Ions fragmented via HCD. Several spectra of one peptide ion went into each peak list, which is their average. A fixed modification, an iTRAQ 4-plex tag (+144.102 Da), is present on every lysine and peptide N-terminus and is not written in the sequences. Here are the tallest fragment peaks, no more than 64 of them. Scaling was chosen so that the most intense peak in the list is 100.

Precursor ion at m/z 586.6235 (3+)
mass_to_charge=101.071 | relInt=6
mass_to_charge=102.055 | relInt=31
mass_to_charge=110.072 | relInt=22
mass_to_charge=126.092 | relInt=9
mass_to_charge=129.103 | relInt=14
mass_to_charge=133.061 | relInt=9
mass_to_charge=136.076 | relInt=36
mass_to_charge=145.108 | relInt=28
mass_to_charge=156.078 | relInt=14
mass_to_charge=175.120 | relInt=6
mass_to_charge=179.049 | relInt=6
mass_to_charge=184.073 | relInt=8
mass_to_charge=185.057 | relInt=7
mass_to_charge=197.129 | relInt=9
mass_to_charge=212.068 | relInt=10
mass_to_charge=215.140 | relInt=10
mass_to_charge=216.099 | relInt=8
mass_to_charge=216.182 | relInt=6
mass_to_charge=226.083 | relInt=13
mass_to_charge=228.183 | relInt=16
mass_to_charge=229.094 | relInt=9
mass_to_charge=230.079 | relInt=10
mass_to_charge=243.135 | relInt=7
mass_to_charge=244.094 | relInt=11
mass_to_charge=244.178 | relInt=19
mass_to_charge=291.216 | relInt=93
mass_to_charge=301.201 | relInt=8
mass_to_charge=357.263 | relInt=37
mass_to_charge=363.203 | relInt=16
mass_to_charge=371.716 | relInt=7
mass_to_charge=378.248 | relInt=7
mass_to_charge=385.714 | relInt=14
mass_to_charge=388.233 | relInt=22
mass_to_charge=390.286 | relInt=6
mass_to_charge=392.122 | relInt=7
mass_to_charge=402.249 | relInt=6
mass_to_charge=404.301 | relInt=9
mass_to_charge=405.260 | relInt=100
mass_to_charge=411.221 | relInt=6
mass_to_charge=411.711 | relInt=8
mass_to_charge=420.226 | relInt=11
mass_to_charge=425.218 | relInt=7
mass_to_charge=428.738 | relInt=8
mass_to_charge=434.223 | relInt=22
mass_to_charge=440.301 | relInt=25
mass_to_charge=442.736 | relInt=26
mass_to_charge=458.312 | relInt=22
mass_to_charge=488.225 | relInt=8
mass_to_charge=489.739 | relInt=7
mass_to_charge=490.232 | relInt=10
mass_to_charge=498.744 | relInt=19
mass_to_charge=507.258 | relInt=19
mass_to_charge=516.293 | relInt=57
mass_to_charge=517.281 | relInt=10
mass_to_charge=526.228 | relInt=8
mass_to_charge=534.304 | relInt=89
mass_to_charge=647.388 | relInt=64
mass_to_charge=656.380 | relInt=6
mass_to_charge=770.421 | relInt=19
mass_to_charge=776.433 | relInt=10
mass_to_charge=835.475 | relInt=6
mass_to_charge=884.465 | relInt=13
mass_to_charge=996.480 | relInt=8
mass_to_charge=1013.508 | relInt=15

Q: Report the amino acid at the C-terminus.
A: K, lysine.

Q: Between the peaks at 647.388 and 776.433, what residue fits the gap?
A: The spacing of 129.045 matches glutamate (E), whose residue mass is 129.043.

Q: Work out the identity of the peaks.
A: 102.055 imm(E) | 145.108 tag ion | 197.129 internal IT-H2O | 215.140 internal IT | 216.099 internal NE-CO | 216.182 a1 | 226.083 internal NE-H2O | 229.094 internal NN | 243.135 internal EL | 244.094 internal NE | 244.178 b1 | 291.216 y1 | 357.263 b2 | 388.233 y2-NH3 | 405.260 y2 | 440.301 b3-H2O | 458.312 b3 | 516.293 y3-H2O | 517.281 y3-NH3 | 534.304 y3 | 647.388 y4 | 656.380 b5-H3PO4 | 770.421 b6-H3PO4 | 776.433 y5 | 884.465 b7-H3PO4 | 1013.508 b8-H3PO4

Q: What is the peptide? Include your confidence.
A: VITES(+79.97)NNELENK [very high]

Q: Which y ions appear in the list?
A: y1, y2, y3, y4 and y5.

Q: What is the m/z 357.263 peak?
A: At m/z 357.263: b2, corresponding to the first 2 residues (VI), charge 1+.

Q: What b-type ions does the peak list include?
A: b1, b2 and b3.